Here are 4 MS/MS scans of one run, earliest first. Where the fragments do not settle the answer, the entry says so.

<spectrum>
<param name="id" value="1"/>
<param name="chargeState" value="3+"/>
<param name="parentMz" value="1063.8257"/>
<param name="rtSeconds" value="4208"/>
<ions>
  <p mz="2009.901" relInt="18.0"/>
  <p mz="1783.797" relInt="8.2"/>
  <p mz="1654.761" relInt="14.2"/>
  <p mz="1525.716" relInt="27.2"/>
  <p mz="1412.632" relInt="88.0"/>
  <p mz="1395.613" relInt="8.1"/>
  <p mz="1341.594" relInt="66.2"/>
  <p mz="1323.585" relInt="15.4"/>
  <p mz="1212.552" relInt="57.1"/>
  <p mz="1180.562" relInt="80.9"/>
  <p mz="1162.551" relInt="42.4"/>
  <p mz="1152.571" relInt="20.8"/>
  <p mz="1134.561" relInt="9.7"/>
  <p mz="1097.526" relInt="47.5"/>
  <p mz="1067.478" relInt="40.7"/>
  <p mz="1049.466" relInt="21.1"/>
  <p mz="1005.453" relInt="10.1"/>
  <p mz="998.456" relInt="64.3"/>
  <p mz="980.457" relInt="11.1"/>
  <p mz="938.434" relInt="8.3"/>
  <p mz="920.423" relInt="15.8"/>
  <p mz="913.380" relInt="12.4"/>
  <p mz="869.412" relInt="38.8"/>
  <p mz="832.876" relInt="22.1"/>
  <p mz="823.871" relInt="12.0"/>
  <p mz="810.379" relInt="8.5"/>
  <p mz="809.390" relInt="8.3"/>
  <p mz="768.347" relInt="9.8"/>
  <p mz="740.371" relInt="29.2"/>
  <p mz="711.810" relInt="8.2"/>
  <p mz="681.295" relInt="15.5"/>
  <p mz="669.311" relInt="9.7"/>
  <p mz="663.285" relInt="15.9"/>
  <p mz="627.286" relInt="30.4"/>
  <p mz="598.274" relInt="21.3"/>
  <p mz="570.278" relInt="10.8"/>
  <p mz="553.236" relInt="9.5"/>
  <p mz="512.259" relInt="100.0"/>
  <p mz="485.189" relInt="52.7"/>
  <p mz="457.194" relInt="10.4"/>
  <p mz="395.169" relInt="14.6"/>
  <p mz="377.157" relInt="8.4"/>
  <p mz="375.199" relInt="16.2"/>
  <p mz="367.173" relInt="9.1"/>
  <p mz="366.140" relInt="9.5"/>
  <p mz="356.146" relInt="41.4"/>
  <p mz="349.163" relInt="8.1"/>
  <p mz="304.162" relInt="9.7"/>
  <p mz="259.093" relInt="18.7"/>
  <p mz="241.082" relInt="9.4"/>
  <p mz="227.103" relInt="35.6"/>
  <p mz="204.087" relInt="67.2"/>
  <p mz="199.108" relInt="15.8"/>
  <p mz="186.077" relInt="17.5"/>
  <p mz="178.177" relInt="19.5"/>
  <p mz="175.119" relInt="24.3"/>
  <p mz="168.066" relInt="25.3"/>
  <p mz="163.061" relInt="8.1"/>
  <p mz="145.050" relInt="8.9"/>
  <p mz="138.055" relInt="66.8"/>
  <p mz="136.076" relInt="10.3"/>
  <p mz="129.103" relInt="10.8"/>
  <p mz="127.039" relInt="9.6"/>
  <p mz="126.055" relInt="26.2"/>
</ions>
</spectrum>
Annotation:
y1 175.119
y2 304.162
y3 375.199
y4 512.259
y5 627.286
y6 740.371
y7 869.412
y8 998.456
y9 1097.526
y10 1212.552
y11 1341.594
y12 1412.632
y13 1525.716
y14 1654.761
y15 1783.797
y17 2009.901
y17++ 1005.453
b4 395.169
b6 553.236
b7 681.295
b8 809.390
b9 938.434
b10 1067.478
b11 1180.562
b14++ 768.347
b15++ 832.876
y11-H2O 1323.585
y12-NH3 1395.613
b4-H2O 377.157
b7-H2O 663.285
b9-H2O 920.423
b10-H2O 1049.466
b11-H2O 1162.551
b15-H2O++ 823.871
a4 367.173
a11 1152.571
int. PE-CO 199.108
int. PE 227.103
int. EE-H2O 241.082
int. EE 259.093
int. PEE 356.146
int. PEEE 485.189
int. PEEEL 598.274
int. PEEELA 669.311
Sequence: EAGHGTQKEEIPEEELAEDVEEIDHAER
Probability: 99%

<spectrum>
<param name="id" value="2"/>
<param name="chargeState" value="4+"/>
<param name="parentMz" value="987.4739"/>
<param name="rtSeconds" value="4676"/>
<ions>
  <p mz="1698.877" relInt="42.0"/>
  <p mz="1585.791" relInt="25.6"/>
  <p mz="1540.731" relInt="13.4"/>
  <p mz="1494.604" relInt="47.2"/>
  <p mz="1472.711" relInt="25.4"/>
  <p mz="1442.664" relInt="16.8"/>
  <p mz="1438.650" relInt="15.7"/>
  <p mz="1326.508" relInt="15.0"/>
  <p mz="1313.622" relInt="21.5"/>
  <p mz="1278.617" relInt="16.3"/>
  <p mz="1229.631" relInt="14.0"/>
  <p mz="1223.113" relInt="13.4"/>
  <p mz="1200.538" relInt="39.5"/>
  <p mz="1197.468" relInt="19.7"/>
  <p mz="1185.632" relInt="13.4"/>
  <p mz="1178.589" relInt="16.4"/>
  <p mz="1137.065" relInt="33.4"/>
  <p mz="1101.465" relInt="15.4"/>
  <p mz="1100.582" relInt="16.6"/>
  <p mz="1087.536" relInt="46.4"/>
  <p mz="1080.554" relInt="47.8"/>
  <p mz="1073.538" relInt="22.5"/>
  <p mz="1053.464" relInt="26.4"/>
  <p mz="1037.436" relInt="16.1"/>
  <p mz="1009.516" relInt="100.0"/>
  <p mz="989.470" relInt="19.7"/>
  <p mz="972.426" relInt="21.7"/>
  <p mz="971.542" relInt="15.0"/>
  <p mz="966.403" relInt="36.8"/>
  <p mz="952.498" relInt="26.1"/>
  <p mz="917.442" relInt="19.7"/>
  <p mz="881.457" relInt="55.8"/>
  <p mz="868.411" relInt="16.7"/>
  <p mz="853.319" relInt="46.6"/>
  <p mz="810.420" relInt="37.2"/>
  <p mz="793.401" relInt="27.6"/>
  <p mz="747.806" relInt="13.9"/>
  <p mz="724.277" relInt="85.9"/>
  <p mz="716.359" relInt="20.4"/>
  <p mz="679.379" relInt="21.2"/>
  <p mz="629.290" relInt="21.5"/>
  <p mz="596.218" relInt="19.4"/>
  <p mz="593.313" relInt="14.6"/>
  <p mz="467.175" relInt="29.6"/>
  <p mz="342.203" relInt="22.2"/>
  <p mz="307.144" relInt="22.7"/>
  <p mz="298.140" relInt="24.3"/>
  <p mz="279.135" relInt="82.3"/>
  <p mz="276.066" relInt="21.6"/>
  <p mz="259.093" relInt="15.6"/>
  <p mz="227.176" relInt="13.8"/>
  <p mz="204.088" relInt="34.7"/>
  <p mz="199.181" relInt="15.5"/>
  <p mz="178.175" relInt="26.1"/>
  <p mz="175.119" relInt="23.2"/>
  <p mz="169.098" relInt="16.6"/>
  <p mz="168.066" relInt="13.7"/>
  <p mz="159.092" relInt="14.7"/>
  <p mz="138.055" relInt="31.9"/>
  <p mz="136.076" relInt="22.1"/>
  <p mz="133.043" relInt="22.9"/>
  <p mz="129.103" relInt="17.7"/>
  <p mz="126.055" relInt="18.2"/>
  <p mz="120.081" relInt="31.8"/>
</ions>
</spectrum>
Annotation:
y1 175.119
y5 679.379
y6 810.420
y7 881.457
y8 952.498
y9 1009.516
y10 1080.554
b5 629.290
b13 1540.731
b16++ 917.442
b18++ 989.470
b20++ 1087.536
b21++ 1137.065
b23++ 1223.113
y6-NH3 793.401
y12-CH4SO 1278.617
y13-CH4SO 1438.650
b7-H2O 868.411
b22-H2O++ 1178.589
immonium F 120.081
immonium C(cam) 133.043
immonium Y 136.076
Sequence: IRDEDKESTFGYVHGVSGPVVTAC[Carbamidomethyl]DM[Oxidation]AGAAMYELVR
Probability: 90%
Probable co-eluting peptide: LLDPPEC[Carbamidomethyl]GNGFIETGEEC[Carbamidomethyl]DC[Carbamidomethyl]GTPAEC[Carbamidomethyl]ALEGAEC[Carbamidomethyl]C[Carbamidomethyl]K, 4+, precursor 987.15. Ions: b2 227.176, y2 307.144, b3 342.203, y3 467.175, y4 596.218, y6 724.277, y7 853.319, y8 966.403, y9 1037.436, b10 1053.464, y10 1197.468, b11 1200.538, b12 1313.622, y11 1326.508, b13 1442.664, y13 1494.604

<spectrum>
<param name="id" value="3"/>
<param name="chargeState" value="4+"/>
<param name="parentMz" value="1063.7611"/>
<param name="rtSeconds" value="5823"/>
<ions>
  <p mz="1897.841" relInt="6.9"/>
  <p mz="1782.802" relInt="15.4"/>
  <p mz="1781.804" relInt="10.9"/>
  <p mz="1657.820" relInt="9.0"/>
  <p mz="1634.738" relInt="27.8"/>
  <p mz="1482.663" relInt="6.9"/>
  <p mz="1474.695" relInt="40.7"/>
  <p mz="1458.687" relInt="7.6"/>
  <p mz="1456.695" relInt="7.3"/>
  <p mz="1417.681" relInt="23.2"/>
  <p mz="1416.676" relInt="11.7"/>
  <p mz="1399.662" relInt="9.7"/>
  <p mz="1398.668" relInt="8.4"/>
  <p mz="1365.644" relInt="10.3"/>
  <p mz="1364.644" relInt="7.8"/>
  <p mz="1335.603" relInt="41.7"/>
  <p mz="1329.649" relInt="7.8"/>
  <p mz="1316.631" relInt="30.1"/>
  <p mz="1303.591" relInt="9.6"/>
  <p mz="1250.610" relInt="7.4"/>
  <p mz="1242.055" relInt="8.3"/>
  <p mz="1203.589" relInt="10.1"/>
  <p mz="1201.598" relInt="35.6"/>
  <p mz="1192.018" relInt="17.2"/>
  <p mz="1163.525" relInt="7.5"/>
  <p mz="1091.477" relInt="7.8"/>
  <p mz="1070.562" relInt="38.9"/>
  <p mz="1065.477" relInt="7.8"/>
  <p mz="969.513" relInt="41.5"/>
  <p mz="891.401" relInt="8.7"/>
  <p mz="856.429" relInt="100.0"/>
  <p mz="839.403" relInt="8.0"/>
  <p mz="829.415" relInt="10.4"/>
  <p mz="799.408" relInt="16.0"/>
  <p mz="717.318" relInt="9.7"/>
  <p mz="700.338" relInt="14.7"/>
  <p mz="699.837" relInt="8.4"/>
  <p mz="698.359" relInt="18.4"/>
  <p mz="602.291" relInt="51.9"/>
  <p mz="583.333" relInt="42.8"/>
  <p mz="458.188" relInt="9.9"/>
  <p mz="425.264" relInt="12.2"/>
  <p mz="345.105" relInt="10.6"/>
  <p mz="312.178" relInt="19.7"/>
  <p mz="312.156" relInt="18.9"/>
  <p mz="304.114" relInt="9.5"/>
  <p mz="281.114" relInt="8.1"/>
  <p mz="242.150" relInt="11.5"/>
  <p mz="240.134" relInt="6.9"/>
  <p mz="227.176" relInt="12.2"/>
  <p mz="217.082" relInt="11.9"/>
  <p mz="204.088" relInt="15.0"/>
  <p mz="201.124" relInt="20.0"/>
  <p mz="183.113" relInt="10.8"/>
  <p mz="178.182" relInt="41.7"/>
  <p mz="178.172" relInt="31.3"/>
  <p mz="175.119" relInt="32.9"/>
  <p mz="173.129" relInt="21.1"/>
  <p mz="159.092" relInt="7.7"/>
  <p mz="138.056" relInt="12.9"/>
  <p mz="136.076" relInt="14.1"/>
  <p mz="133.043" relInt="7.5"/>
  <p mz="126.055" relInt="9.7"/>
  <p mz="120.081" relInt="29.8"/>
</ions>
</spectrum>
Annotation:
y1 175.119
y2 312.178
y3 425.264
y5 583.333
y6 698.359
y7 799.408
y8 856.429
y9 969.513
y10 1070.562
y11 1201.598
y12 1316.631
y13 1417.681
y14 1474.695
y15 1634.738
y16 1781.804
y16++ 891.401
y22++ 1192.018
b2 201.124
b10 1065.477
b13 1416.676
b16 1657.820
b16++ 829.415
y8-NH3 839.403
y14-H2O 1456.695
b2-H2O 183.113
b3-H2O 312.156
b13-H2O 1398.668
b13-NH3 1399.662
b13-H2O++ 699.837
a2 173.129
int. SE 217.082
int. IAG 242.150
int. SES 304.114
int. DND 345.105
int. IDND 458.188
immonium F 120.081
immonium C(cam) 133.043
immonium Y 136.076
y16 isotope 1782.802
Sequence: ISESTAQNYAHLTIAGLVGSIDNDFC[Carbamidomethyl]GTDMTIGTDSALHR
Probability: 99%

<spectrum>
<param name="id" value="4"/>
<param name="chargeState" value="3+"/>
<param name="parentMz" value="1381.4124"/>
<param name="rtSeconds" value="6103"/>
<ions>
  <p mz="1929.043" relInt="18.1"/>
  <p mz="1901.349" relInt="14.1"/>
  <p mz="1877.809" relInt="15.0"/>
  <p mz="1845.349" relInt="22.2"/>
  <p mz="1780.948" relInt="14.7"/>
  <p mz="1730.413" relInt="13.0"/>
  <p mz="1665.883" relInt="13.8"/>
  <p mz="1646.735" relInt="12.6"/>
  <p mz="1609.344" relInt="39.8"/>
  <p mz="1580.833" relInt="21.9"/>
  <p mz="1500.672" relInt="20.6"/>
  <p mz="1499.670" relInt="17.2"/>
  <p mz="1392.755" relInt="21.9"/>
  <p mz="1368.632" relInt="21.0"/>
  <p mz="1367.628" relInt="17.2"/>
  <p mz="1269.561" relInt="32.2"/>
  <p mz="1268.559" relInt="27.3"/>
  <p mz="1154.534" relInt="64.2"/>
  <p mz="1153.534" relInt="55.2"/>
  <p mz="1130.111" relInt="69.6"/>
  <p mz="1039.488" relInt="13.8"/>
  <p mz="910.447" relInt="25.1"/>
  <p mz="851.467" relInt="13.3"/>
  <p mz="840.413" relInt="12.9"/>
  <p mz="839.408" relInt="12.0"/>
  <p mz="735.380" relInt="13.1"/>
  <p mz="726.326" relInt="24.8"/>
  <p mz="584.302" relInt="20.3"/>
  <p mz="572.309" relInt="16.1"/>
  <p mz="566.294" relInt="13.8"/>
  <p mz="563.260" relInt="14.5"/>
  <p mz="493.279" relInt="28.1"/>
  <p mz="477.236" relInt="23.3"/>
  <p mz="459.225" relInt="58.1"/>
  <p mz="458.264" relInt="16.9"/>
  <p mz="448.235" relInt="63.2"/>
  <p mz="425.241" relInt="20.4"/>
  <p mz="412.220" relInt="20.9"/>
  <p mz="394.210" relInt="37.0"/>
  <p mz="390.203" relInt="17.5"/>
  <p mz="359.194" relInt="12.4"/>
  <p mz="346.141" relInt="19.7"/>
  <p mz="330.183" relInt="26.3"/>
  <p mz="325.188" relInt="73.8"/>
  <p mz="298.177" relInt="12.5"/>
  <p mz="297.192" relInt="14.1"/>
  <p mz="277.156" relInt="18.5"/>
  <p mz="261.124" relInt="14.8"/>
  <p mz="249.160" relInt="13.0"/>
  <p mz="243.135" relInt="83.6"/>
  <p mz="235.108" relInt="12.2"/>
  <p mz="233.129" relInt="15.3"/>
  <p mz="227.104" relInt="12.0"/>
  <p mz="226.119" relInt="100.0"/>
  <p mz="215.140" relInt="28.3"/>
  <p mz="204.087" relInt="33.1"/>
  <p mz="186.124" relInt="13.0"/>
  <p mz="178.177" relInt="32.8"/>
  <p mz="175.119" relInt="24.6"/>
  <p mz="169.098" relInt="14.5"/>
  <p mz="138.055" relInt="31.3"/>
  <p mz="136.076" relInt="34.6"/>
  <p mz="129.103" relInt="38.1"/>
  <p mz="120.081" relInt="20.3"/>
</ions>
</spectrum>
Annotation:
y1 175.119
y12 1392.755
y20++ 1130.111
y29++ 1580.833
y30++ 1609.344
y31++ 1665.883
y32++ 1730.413
b5++ 249.160
immonium F 120.081
immonium Y 136.076
Sequence: TGKPLSVELGPGIMGAIFDGIQRPLSDISSQTQSIYIPR
Probability: 60%
Alternative assignments: something unlisted (40%)

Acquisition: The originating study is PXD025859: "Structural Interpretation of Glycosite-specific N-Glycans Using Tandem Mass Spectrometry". The study develops StrucGP, an algorithm for interpreting site-specific N-glycan structures on intact glycopeptides from tandem mass spectra. Intact glycopeptides from mouse brain, Drosophila cells and a mixture of four standard glycoproteins were analysed, using different combinations of desalting and enrichment columns and exoglycosidase digestions (sialidase, fucosidase, hexosaminidase, galactosidase) to validate the structure assignments. Sample conditions: organism: Mus musculus; material: brain; treatment: untreated; extract: MAX glycopeptide enrichment. Proteolysis was carried out with trypsin. Acquired on Orbitrap Fusion Lumos with HCD.